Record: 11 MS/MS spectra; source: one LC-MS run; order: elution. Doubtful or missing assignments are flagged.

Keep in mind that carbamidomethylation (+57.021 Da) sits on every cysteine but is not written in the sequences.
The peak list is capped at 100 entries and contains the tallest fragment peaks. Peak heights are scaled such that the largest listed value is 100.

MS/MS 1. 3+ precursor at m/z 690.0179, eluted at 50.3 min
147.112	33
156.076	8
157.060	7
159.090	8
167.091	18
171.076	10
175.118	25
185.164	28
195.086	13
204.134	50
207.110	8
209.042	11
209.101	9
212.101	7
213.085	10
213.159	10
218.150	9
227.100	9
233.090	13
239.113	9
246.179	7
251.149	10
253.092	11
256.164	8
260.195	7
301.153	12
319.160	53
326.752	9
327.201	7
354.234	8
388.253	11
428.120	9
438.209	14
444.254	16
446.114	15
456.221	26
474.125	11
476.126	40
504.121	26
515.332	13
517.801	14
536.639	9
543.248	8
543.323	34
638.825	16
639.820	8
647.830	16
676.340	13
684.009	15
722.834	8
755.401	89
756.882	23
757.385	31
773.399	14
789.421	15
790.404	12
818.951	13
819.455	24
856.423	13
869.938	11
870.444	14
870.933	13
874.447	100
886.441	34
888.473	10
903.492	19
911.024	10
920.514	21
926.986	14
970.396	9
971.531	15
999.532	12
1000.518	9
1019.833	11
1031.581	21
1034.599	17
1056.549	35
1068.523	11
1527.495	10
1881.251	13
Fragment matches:
147.11	y_1
204.13	y_2
319.16	y_3
456.22	y_4
773.40	y_7
874.45	y_8
1068.52	y_10
444.25	b_4
543.32	b_5
755.40	b_7
886.44	b_8
999.53	b_9
1056.55	b_10
647.83	b_12 2+
756.88	b_14 2+
438.21	y_4-H2O
856.42	y_8-H2O
638.83	b_12-H2O 2+
515.33	a_5
971.53	a_9
684.01	prec-NH3 3+
167.09	int GH-CO
195.09	int GH
213.09	int PD
239.11	int HT
253.09	int HN[Deamidated]
757.39	b_14 2+ isotope
Best candidate: RSTVVPDMIGHTFAVHN[Deamidated]GK at M+1 (0.90)
PTMs: deamidation on N17
Elemental formula: C90H143N27O27S
Backbone bonds with an ion: 13 of 18

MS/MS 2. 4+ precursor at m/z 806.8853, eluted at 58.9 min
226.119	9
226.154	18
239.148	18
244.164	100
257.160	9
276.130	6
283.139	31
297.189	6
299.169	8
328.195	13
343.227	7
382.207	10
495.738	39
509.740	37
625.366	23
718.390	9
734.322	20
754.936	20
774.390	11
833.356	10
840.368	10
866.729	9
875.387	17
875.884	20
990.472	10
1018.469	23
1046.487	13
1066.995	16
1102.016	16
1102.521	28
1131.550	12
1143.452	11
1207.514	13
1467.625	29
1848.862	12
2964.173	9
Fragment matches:
244.16	y_2
625.37	y_6
990.47	y_9
1046.49	y_19 2+
257.16	b_3
328.20	b_4
1018.47	b_10
509.74	b_10 2+
1131.55	b_11
866.73	b_24 3+
226.15	y_2-H2O
875.39	y_15-H2O 2+
875.88	y_15-NH3 2+
1848.86	y_16-H2O
239.15	b_3-H2O
226.12	int PGA
283.14	int PNA
382.21	int PNAV
Best candidate: GKAAYEFGGHIPGAVHSTWHEYSDPNAVPK at M+2 (0.60)

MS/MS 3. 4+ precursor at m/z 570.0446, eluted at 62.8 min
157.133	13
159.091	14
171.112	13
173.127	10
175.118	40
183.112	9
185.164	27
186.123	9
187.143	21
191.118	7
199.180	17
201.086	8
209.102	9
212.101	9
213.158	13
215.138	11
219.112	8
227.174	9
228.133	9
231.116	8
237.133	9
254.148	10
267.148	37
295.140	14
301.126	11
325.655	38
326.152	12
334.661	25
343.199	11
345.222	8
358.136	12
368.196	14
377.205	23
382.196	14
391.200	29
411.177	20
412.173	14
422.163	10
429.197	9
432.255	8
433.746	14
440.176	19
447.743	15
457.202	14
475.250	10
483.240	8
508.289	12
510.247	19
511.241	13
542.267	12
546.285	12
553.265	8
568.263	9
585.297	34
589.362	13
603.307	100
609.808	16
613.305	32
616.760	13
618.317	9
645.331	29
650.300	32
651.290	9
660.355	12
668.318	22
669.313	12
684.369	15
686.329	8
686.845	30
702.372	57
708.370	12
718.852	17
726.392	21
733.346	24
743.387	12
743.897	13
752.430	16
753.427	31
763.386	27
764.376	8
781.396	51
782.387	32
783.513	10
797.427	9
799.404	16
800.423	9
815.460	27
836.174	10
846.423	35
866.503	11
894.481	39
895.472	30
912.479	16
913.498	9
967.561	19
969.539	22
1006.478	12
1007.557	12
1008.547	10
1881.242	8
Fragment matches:
175.12	y_1
508.29	y_4
708.37	y_6
609.81	y_11 2+
645.33	y_12 2+
718.85	y_13 2+
301.13	b_2
542.27	b_5
613.31	b_6
726.39	b_7
684.37	b_13 2+
686.85	y_13-CH4SO 2+
Best candidate: HYLGAALLM[Oxidation]AGRPAEAEAVYR at M+2 (0.90)
PTMs: oxidation on M9
Elemental formula: C101H159N29O29S
Backbone bonds with an ion: 11 of 20

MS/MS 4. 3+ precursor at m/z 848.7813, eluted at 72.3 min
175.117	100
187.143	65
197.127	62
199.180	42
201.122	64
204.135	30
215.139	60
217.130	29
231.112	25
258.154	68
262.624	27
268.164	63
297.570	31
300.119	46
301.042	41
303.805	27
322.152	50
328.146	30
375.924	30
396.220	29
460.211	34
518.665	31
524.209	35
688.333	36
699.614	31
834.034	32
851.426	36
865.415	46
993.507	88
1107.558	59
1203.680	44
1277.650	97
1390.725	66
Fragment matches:
175.12	y_1
993.51	y_10
1107.56	y_11
1277.65	y_13
1390.73	y_14
215.14	b_2
197.13	b_2-H2O
268.16	b_3-H2O
396.22	b_5-H2O
187.14	a_2
300.12	int PSD
Best candidate: LTAAGIEPSDVVIGINPGSTYGGAKR at M+1 (0.60)

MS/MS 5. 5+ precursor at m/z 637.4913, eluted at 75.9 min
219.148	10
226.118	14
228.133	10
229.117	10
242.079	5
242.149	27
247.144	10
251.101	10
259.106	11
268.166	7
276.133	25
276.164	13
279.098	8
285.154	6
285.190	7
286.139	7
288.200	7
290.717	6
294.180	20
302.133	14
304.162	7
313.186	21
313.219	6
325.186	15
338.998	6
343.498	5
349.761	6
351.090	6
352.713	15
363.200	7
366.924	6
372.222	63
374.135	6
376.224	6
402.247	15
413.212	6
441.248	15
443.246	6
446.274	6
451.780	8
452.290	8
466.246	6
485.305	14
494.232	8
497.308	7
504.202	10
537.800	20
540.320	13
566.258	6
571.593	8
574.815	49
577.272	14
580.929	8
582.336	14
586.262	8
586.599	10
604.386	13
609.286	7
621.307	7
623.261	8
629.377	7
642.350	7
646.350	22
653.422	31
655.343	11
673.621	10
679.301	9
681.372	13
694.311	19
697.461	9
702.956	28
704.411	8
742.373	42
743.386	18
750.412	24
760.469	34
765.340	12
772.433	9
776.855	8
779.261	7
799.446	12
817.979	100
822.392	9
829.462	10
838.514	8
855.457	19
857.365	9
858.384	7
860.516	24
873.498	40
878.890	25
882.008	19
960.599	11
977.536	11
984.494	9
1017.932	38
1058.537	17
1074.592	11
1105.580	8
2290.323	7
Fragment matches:
294.18	y_2
441.25	y_3
540.32	y_4
655.34	y_5
742.37	y_6
855.46	y_7
984.49	y_8
229.12	b_2
494.23	b_4
504.20	b_8 2+
878.89	b_15 2+
586.26	b_15 3+
1017.93	b_17 2+
577.27	b_5-H2O
586.60	b_15 3+ isotope
Best candidate: LDQHTDHCLVHTGQNYDYELSDVFFK at M+2 (0.90)
PTMs: only the fixed ones
Elemental formula: C141H201N37O46S
Backbone bonds with an ion: 12 of 25

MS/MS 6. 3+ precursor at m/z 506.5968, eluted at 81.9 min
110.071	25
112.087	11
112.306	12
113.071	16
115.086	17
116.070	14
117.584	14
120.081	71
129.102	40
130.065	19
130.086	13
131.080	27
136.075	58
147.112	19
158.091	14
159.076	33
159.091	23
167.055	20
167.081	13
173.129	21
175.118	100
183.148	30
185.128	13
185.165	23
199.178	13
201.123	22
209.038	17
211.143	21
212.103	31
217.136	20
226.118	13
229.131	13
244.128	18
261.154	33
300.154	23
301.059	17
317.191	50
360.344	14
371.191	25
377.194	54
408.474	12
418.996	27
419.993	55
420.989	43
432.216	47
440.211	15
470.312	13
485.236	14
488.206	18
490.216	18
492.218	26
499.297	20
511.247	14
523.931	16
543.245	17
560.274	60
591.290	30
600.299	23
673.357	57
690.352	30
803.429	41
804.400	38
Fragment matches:
175.12	y_1
317.19	y_3
432.22	y_4
560.27	y_5
673.36	y_6
804.40	y_7
159.08	b_2
600.30	b_7
158.09	y_1-NH3
229.13	y_2-NH3
543.25	y_5-NH3
212.10	b_3-H2O
440.21	b_5-H2O
511.25	b_6-H2O
131.08	a_2
300.15	int ADL
371.19	int ADLA
112.09	R-NH3 immonium
Best candidate: ASADLAAIMLQDAAR at M+1 (0.99)
PTMs: none
Elemental formula: C63H109N19O22S
Backbone bonds with an ion: 8 of 14

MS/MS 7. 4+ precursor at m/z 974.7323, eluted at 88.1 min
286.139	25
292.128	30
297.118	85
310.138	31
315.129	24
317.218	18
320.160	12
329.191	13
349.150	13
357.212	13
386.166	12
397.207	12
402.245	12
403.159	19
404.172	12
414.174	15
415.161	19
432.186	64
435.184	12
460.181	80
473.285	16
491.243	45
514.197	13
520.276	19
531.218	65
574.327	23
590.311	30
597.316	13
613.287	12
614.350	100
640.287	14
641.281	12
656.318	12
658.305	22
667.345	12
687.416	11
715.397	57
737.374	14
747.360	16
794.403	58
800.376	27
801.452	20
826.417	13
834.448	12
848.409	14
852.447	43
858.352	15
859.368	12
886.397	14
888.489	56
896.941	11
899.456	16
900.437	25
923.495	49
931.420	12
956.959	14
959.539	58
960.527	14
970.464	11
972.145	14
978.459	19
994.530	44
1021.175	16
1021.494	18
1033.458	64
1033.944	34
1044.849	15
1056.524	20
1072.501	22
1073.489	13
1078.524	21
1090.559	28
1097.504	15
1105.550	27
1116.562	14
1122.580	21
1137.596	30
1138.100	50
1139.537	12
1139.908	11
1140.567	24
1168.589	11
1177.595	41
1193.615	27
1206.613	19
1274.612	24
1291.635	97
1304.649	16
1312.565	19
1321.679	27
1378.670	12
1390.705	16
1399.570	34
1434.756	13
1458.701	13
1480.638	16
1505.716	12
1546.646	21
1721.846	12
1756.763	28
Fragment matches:
317.22	y_3
614.35	y_6
715.40	y_7
852.45	y_8
923.50	y_9
994.53	y_10
1122.58	y_11
1193.62	y_12
597.32	y_12 2+
1321.68	y_13
1434.76	y_14
1721.85	y_17
1137.60	y_23 2+
315.13	b_3
859.37	b_15 2+
658.31	b_18 3+
834.45	y_8-H2O
1105.55	y_11-NH3
1304.65	y_13-NH3
297.12	b_3-H2O
460.18	b_4-H2O
531.22	b_5-H2O
886.40	b_16-NH3 2+
978.46	b_18-NH3 2+
1021.49	b_19-H2O 2+
1078.52	b_20-NH3 2+
292.13	int GYA
320.16	int TAF
349.15	int QGY
357.21	int ALTA
397.21	int PAEV
1138.10	y_23 2+ isotope
Best candidate: EQGYALTAFYDSHHPAALSLASELQAQAAHTPAEVAK at M+2 (0.90)
PTMs: none
Elemental formula: C173H261N47O56
Backbone bonds with an ion: 15 of 36

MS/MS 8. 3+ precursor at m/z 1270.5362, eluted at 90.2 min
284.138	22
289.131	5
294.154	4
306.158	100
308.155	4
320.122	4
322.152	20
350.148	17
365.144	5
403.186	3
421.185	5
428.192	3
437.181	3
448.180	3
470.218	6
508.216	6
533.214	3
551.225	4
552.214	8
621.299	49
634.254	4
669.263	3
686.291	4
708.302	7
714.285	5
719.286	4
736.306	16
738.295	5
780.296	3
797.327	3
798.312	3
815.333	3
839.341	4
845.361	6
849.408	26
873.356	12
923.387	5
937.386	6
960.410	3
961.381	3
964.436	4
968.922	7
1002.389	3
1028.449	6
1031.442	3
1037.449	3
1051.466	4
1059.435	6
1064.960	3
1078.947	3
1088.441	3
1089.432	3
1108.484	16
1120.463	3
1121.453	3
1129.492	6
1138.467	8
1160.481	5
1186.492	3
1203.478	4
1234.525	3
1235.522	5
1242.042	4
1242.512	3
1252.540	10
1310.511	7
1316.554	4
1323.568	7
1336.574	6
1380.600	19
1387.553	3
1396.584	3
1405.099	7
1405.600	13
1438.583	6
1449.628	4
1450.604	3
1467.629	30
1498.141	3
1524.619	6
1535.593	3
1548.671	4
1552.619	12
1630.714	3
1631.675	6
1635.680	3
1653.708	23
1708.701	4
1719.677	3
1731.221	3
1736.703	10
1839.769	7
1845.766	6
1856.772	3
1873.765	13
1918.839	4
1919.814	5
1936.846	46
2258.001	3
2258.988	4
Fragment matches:
306.16	y_2
421.19	y_3
508.22	y_4
621.30	y_5
849.41	y_7
964.44	y_8
1051.47	y_9
1108.48	y_10
1653.71	y_15
1839.77	y_16
1936.85	y_17
968.92	y_17 2+
1037.45	y_18 2+
2258.00	y_20
1129.49	y_20 2+
1336.57	y_24 2+
1405.10	y_25 2+
1498.14	y_26 2+
1548.67	y_27 2+
350.15	b_2
437.18	b_3
551.23	b_4
714.29	b_5
815.33	b_6
1138.47	b_8
1310.51	b_10
1438.58	b_11
1552.62	b_12
1736.70	b_14
1873.77	b_15
937.39	b_15 2+
1078.95	b_17 2+
289.13	y_2-NH3
1635.68	y_15-H2O
1918.84	y_17-H2O
1919.81	y_17-NH3
960.41	y_17-NH3 2+
1028.45	y_18-H2O 2+
1242.04	y_22-NH3 2+
1396.58	y_25-NH3 2+
533.21	b_4-H2O
797.33	b_6-H2O
798.31	b_6-NH3
1120.46	b_8-H2O
1121.45	b_8-NH3
1535.59	b_12-NH3
1719.68	b_14-NH3
322.15	a_2
686.29	a_5
1524.62	a_12
1708.70	a_14
1845.77	a_15
284.14	int PW
365.14	int SNY
1405.60	y_25 2+ isotope
2258.99	y_20 isotope
Best candidate: YWSNYTWHGDQNP[Oxidation]AHPWW[Oxidation]SGAQGSDIDLSDMR (0.75)

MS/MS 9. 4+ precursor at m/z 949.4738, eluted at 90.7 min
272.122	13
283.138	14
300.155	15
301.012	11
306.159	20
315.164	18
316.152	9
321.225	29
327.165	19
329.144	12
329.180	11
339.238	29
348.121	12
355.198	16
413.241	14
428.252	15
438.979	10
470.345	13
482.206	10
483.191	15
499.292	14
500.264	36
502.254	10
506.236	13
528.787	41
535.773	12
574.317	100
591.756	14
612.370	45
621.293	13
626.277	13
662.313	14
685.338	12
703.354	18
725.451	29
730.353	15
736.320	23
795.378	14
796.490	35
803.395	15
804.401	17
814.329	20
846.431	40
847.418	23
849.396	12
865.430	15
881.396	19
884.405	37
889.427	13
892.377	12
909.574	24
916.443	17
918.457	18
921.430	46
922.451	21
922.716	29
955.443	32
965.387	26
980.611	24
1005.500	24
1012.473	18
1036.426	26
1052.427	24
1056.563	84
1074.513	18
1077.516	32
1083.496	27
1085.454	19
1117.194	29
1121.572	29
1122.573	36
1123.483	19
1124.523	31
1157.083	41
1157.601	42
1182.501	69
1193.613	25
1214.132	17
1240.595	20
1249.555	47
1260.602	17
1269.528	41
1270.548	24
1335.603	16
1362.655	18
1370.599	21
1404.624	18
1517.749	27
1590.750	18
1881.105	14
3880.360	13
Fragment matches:
814.33	y_8
1085.45	y_11
1182.50	y_12
591.76	y_12 2+
1269.53	y_13
315.16	b_3
428.25	b_4
499.29	b_5
612.37	b_6
725.45	b_7
796.49	b_8
909.57	b_9
980.61	b_10
1121.57	b_21 2+
Best candidate: AKDLALLALASYQPATREEAEALVSPGVDHTEGGDAQ at M+1 (0.75); else AKDLALLALASYQ[Deamidated]PATREEAEALVSPGVDHTEGGDAQ (0.15)
A deamidated peptide is hard to tell from a heavier isotope of the unmodified one.

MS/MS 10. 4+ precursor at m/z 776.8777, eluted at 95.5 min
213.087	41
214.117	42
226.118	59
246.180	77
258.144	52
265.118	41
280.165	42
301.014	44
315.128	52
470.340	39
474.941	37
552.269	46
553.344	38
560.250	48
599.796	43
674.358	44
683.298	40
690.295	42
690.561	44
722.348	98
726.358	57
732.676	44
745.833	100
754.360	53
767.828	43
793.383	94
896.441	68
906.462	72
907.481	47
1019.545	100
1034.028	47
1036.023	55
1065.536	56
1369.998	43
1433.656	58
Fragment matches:
722.35	y_6
793.38	b_8
906.46	b_9
1019.55	b_10
258.14	y_2-NH3
226.12	b_3-H2O
315.13	int QDA
Best candidate: AATSPHEVLLVADAMTGQDAVTMAGQFDQK at M+2 (0.60)

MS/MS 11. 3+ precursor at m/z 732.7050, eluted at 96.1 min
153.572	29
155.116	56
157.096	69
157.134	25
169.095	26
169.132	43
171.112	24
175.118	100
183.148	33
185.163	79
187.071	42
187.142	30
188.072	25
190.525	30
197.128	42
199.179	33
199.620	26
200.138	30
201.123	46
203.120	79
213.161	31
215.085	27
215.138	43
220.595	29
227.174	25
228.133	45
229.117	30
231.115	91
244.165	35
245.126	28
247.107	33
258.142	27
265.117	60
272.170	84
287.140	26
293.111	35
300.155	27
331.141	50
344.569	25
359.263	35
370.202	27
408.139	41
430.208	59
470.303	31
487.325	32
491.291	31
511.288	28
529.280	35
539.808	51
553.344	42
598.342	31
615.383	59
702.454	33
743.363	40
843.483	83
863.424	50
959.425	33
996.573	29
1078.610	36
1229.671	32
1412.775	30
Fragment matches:
359.26	y_3
487.33	y_4
244.17	y_4 2+
615.38	y_5
843.48	y_7
231.12	b_2
430.21	b_4
529.28	b_5
470.30	y_4-NH3
743.36	b_7-H2O
203.12	a_2
300.16	int IGE
331.14	int MAQ
408.14	int YED
Best candidate: VMAQVMTIGEYEDIQQLVK at M+1 (0.90)
PTMs: none
Elemental formula: C96H159N23O31S2
Backbone bonds with an ion: 7 of 18

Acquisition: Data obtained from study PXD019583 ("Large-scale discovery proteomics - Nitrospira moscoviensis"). Source species: Nitrospira moscoviensis. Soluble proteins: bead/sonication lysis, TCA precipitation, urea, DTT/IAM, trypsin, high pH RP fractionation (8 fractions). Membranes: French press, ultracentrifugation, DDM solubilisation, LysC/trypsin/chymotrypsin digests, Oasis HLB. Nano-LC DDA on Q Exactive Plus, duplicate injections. Recorded for this sample: run type: fraction series; strain: M-1; genome: NZ_CP011801.1; material: cells; medium: NOB mineral salts medium with nitrite; setting: membrane bioreactor, steady state; extract: soluble protein fraction, high pH reversed-phase fractionated; fraction: high pH fraction 6. Digestion enzyme: trypsin.